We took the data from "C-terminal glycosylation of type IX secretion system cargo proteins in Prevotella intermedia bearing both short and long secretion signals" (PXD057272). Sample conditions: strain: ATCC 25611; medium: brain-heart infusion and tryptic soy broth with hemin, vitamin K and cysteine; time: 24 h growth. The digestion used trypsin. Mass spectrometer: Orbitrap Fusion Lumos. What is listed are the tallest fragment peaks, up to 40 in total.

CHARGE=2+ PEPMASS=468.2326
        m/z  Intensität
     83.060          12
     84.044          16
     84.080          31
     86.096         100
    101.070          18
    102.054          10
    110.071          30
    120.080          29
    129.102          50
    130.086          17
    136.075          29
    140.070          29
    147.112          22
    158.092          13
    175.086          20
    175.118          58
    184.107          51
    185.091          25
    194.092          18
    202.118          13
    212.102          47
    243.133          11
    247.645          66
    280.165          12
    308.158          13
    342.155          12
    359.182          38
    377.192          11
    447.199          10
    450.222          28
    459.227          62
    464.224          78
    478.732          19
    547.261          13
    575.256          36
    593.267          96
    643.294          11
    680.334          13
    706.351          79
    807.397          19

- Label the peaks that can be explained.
  immonium E-H2O: 84.044
immonium L/I: 86.096
a_1: 101.070
immonium E: 102.054
y_1-NH3: 158.092
y_1: 175.118
a_2: 202.118
b_2-H2O: 212.102
internal-IE: 243.133
y_2-H2O: 359.182
y_2: 377.192
y_3-NH3: 447.199
precursor-H2O 2+: 459.227
y_3: 464.224
y_4-H2O: 575.256
y_4: 593.267
y_5: 706.351
y_6: 807.397

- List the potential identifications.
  {"QTIESW(+15.99)R": 0.90}

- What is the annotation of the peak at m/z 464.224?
  m/z 464.224, ion y_3, the last 3 residues (SWR), charge 1+.

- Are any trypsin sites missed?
  It has none.

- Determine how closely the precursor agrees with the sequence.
  Against the calculated m/z of 468.2327, the error is -0.2 ppm.